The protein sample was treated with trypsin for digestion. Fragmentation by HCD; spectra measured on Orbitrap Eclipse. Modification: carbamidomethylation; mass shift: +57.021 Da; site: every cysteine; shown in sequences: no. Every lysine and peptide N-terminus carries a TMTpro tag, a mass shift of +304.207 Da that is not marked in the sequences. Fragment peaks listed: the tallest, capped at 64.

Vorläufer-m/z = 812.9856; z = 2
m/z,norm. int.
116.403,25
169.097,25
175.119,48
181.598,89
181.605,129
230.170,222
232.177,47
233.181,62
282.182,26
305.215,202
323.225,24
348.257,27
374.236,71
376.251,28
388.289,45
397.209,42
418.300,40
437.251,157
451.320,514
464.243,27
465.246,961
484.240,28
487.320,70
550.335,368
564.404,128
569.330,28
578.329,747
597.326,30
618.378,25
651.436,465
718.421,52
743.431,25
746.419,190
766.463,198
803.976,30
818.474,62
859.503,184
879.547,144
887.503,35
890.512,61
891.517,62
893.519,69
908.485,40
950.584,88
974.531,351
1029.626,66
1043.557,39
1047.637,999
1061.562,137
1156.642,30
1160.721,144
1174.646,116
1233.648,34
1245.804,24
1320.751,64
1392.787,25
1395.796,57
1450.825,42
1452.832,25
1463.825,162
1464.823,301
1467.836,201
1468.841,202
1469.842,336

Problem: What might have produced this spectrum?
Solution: CIPALDSLK
Match probability: 99%

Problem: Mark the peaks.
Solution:
ion	m/z
y7	1047.637
b1	465.246
b2	578.329
y1	451.320
y3	651.436
a2	550.335
b6	974.531
intact tag	305.215
y4	766.463
b4	746.419
b5	859.503
a1	437.251
y5	879.547
y8	1160.721
b7	1061.562
y2	564.404
b8	1174.646
y6	950.584
y7-H2O	1029.626
a4	718.421
internal-PALD	397.209
b7-H2O	1043.557
internal-PALDSL	597.326
precursor-H2O^2	803.976
b8-H2O	1156.642
internal-PALDS	484.240
internal-IPA	282.182
internal-PA	169.097

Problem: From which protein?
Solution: 60 kDa heat shock protein, mitochondrial (Hspd1, P63038), residues 447 to 455.

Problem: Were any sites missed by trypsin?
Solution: No.

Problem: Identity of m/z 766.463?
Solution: For m/z 766.463, the assignment is y4: the last 4 residues (DSLK), charge 1+.